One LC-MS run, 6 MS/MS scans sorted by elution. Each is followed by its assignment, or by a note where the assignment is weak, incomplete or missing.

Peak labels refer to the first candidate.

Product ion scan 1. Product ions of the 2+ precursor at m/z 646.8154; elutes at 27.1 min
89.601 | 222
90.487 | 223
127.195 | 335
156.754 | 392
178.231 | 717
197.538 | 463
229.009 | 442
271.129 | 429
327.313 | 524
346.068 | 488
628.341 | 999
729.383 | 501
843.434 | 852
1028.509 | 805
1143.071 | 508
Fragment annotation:
628.341,y5
729.383,y6
843.434,y7
1028.509,y9
Top hit: YTNANTPDRLQ (prob. 90%)
Modified residues: none
Explained intensity: 40%
Bonds covered: 4 of 10
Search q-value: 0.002
Order taken from the database: Y1-T2, N3-A4, P7-Q11

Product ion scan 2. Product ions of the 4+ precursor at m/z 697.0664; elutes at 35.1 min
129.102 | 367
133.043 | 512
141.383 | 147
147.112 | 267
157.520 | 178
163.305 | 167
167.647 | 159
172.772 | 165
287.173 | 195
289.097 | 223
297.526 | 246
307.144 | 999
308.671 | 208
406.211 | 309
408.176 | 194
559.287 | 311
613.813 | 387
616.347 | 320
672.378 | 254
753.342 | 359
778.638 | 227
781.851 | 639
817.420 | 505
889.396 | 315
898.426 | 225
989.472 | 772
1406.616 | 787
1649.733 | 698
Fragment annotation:
129.102,y1-H2O
133.043,immonium C(cam)
147.112,y1
289.097,internal C[Carbamidomethyl]AG
307.144,y2
406.211,y3
616.347,y5
817.420,y8
989.472,y10
Top hit: TM[Oxidation]LC[Carbamidomethyl]AGDARGQKDSC[Carbamidomethyl]QGDSGGPLVC[Carbamidomethyl]K at M+1 (prob. 60%)

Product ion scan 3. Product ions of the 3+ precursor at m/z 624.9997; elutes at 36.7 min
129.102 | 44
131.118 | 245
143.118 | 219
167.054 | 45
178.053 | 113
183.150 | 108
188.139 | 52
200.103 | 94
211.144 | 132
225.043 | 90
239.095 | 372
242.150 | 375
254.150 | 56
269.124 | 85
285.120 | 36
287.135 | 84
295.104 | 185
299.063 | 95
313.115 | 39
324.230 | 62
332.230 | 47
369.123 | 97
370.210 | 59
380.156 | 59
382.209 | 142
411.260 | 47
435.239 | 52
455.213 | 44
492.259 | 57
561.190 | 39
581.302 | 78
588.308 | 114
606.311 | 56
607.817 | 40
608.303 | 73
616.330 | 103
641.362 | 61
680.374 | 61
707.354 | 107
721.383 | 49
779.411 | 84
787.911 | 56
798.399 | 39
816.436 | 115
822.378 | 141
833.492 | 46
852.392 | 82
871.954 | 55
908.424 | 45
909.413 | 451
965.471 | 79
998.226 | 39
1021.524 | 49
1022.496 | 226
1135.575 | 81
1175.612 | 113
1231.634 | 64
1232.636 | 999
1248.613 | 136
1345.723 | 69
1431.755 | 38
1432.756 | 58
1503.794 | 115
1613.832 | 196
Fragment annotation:
129.102,y1-H2O
183.150,internal LP-CO
200.103,internal QA
211.144,internal LP
242.150,b2
269.124,internal QAS-H2O
287.135,internal QAS
324.230,internal LPL
370.210,b3
411.260,internal SLPL
455.213,y7^2
607.817,y10-H2O^2
608.303,y10-NH3^2
641.362,b6
721.383,b7-NH3
816.436,y14^2
822.378,y6
833.492,b8-H2O
871.954,y15-NH3^2
909.413,y7
1022.496,y8
1135.575,y9
1232.636,y10
1345.723,y11
1432.756,y12
1503.794,y13
1613.832,y14-H2O
Top hit: LQQASLPLLSNTNC[Carbamidomethyl]K[Carboxymethyl]K (prob. 40%)

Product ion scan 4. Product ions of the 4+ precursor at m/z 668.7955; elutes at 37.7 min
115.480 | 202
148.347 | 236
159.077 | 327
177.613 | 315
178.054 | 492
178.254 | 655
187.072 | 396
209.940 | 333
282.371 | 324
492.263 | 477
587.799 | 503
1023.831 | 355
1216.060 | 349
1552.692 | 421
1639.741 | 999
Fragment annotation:
159.077,a2
187.072,b2
492.263,y3
587.799,y11^2
1552.692,y14
1639.741,y15
Top hit: DAMIC[Carbamidomethyl]AGASGVSSC[Carbamidomethyl]MGDSGGPLVC[Carbamidomethyl]K[Carbamidomethyl]K (prob. 35%)

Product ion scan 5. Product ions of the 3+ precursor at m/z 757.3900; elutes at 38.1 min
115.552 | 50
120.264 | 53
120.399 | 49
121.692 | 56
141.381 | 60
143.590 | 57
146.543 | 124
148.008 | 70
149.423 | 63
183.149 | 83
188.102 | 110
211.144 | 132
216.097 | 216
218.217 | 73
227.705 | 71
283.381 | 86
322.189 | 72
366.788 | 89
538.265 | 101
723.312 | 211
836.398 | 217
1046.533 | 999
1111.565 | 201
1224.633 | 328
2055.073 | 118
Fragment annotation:
183.149,internal LP-CO
188.102,a2
211.144,internal LP
216.097,b2
723.312,y6
836.398,y7
1046.533,y9
1111.565,b10
1224.633,b11
2055.073,y18
Top hit: NTPDRLQQASLPLLSNTNC[Carbamidomethyl]K (prob. 90%)
Modified residues: carbamidomethylation on C19
Explained intensity: 71%
Bonds covered: 5 of 19
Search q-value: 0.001
Order taken from the database: N1-T2, P3-S10, P12-L13, S15-K20

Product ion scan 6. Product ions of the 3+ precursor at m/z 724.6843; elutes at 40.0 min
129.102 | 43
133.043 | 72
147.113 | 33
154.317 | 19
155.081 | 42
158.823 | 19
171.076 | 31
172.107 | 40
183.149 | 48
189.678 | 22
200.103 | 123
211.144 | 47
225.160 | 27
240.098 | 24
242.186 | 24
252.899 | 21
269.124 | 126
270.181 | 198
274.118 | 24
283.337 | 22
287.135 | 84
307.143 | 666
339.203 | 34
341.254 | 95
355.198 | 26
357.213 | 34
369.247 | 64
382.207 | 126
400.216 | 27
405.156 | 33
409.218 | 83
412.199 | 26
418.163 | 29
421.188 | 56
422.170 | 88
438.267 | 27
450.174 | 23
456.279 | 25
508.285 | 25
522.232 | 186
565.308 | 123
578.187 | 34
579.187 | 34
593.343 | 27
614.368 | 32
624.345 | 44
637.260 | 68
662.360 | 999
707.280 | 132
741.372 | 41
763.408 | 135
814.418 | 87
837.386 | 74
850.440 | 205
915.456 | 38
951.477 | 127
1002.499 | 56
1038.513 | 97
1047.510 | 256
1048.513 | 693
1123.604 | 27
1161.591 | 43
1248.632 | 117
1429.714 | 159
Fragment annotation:
129.102,a2
133.043,immonium C(cam)
242.186,a3
270.181,b3
341.254,a4
355.198,internal TPGV
357.213,internal GIVS
369.247,b4
382.207,y7^2
409.218,y3
438.267,b5-H2O
456.279,b5
508.285,y4
565.308,y5
624.345,b6-H2O
662.360,y6
763.408,y7
850.440,y8
951.477,y9
1038.513,y10
Top hit: VGIVSWGSSTC[Carbamidomethyl]STSTPGVYAR (prob. 99%)
Modified residues: carbamidomethylation on C11
Explained intensity: 40%
Bonds covered: 11 of 20
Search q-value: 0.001
Order taken from the database: V1-I3, W6-C11, Y19-R21

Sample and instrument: Proteolysis was carried out with trypsin. The experiment used HCD for fragmentation.